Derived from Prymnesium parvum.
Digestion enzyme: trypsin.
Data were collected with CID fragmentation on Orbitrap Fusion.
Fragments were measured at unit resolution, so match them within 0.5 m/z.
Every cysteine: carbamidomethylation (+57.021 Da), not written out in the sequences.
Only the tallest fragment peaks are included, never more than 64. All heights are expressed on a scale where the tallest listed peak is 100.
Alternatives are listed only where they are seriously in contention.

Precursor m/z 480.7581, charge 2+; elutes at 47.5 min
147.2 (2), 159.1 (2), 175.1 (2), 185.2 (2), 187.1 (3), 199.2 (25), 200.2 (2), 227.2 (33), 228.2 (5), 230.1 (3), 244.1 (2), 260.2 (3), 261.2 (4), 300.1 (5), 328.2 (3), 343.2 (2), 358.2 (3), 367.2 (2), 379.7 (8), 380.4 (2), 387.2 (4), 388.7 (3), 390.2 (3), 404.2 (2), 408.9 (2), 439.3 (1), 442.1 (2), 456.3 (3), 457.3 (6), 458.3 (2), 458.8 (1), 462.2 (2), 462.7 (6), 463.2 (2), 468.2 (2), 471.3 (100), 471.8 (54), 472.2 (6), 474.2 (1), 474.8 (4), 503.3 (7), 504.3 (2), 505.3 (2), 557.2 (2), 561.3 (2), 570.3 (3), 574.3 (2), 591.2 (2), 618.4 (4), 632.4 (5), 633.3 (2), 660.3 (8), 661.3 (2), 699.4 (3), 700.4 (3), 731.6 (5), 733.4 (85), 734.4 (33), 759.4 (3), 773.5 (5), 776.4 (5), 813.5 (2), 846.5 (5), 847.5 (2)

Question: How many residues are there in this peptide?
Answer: 9 amino acid residues.

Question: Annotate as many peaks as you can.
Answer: y2-NH3 227.2, b3 343.2, b5 457.3, b5 13C 458.3, prec-H2O++ 471.3, b6 570.3, y6 618.4, b7-H2O 699.4, y7 733.4, y7 13C 734.4, y8 846.5, y8 13C 847.5

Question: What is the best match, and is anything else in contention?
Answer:
#1 NLDGGIFPK (0.99)